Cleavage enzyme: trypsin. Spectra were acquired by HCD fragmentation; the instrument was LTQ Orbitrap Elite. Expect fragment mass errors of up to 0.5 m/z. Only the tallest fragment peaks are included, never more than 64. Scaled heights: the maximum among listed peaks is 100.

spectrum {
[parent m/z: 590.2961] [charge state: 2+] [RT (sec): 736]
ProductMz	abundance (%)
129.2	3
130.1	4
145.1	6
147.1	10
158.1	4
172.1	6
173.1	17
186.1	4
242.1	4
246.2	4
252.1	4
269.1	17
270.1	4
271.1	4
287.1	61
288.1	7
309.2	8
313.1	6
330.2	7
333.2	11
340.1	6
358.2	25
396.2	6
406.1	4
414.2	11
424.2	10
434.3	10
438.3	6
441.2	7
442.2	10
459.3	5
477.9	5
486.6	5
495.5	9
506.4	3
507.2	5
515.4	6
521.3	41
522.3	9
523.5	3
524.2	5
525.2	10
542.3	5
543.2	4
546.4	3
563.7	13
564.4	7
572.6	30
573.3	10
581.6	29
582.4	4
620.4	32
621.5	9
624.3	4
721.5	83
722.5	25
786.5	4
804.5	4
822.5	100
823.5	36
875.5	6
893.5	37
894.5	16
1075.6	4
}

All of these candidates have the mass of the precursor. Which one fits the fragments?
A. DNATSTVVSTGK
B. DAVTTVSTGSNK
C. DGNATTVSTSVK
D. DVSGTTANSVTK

C

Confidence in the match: 0.99
Annotation:
822.5	y8
721.5	y7
287.1	b3
521.3	y5
893.5	y9
823.5	y8 isotope
620.4	y6
581.6	prec-18^2
358.2	b4
722.5	y7 isotope
269.1	b3-18
173.1	b2
894.5	y9 isotope
333.2	y3
147.1	y1
442.2	b5-17
434.3	y4
495.5	y10-18^2
621.5	y6 isotope
522.3	y5 isotope
330.2	a4
441.2	b5-18
875.5	y9-18
145.1	a2
340.1	b4-18
459.3	b5
542.3	b6-18
804.5	y8-18
130.1	y1-17
246.2	y2
129.2	y1-18